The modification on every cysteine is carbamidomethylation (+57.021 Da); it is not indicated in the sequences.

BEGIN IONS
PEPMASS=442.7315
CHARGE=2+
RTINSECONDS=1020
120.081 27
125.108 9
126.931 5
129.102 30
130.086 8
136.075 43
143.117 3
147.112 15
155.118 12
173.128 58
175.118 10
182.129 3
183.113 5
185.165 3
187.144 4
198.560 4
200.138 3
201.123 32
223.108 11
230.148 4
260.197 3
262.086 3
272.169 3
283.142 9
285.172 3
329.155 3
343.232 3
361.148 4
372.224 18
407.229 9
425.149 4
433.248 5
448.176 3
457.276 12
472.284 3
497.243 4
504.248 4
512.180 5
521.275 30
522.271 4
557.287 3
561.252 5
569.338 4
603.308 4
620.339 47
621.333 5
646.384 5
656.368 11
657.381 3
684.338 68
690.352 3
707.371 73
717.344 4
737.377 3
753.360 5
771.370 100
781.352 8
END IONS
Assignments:
147.11,y1
260.20,y2
407.23,y3
521.28,y4
684.34,y5
771.37,y6
201.12,b2
129.10,y1-H2O
130.09,y1-NH3
343.23,y3-CH4SO
457.28,y4-CH4SO
504.25,y4-NH3
620.34,y5-CH4SO
707.37,y6-CH4SO
753.36,y6-H2O
183.11,b2-H2O
173.13,a2
262.09,internal NM(ox)
425.15,internal YNM(ox)
512.18,internal SYNM(ox)
136.08,Y immonium
Match: LSYNM(ox)LK - 99%
Error: +1.3 ppm; Bond coverage: 6 of 6

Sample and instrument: The proteins were cleaved with trypsin. Fragmentation used: HCD.